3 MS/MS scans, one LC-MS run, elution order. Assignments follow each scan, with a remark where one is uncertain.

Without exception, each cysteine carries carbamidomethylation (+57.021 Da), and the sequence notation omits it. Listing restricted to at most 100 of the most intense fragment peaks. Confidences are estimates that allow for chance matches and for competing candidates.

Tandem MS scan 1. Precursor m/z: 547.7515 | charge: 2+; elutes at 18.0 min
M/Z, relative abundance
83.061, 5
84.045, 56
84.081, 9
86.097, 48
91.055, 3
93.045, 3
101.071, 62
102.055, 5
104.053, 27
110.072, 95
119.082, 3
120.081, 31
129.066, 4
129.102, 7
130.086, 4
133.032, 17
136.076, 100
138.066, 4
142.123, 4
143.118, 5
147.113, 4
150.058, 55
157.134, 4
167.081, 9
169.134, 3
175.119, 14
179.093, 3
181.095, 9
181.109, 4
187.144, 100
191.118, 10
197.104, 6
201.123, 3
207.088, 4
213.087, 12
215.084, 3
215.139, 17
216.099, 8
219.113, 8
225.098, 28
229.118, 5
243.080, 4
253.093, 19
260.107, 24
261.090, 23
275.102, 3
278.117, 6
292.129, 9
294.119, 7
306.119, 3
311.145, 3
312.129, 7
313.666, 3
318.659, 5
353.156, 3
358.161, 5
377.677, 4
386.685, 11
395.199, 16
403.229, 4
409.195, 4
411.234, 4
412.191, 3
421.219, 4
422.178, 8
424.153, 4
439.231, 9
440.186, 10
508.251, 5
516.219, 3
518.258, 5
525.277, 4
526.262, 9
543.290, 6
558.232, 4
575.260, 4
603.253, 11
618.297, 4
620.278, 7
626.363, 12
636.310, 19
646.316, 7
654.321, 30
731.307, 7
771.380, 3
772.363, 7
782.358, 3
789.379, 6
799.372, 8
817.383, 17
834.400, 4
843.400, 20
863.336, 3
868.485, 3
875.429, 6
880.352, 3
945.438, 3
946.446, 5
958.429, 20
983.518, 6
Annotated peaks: no assignments
Best candidate: unidentified

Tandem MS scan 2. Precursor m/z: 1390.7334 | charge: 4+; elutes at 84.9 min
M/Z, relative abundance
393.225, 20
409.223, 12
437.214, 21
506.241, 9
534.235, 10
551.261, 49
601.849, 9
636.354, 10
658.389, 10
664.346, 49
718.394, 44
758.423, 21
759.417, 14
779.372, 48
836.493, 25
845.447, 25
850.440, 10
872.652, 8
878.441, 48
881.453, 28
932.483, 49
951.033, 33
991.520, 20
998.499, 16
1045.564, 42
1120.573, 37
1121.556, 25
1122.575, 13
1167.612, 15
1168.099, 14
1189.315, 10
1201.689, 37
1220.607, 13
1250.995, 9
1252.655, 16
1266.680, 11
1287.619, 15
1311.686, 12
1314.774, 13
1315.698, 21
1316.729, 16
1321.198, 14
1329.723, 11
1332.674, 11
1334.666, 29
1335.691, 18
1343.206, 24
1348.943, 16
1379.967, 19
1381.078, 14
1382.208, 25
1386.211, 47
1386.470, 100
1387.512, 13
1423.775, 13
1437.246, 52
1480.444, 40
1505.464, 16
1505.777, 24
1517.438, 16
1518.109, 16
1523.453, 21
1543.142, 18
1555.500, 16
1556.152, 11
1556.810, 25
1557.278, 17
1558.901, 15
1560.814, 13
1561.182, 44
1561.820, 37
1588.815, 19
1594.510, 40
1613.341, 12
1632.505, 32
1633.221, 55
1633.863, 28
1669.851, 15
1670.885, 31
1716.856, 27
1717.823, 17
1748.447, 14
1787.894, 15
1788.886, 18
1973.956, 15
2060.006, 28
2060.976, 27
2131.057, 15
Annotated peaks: no assignments
Best candidate: no reliable match

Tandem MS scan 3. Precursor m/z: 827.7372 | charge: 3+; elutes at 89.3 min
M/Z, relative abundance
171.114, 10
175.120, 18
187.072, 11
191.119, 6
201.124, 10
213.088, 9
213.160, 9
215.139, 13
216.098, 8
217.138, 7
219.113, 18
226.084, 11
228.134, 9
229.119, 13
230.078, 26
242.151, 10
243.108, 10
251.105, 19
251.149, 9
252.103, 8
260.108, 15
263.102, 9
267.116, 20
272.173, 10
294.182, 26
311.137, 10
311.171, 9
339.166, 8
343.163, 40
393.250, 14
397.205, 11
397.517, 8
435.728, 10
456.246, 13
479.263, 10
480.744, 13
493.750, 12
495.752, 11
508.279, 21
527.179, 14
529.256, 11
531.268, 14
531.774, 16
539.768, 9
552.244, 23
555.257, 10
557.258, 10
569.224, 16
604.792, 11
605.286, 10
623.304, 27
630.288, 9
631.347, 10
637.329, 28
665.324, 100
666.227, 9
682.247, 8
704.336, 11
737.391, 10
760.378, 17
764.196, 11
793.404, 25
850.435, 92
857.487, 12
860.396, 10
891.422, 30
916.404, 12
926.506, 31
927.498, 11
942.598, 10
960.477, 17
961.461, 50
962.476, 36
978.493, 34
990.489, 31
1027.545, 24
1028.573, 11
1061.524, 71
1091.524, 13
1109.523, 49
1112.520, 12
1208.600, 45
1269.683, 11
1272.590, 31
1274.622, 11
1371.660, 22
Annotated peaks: no assignments
Best candidate: unassigned

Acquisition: The digest was prepared with trypsin. The spectra were recorded with HCD fragmentation.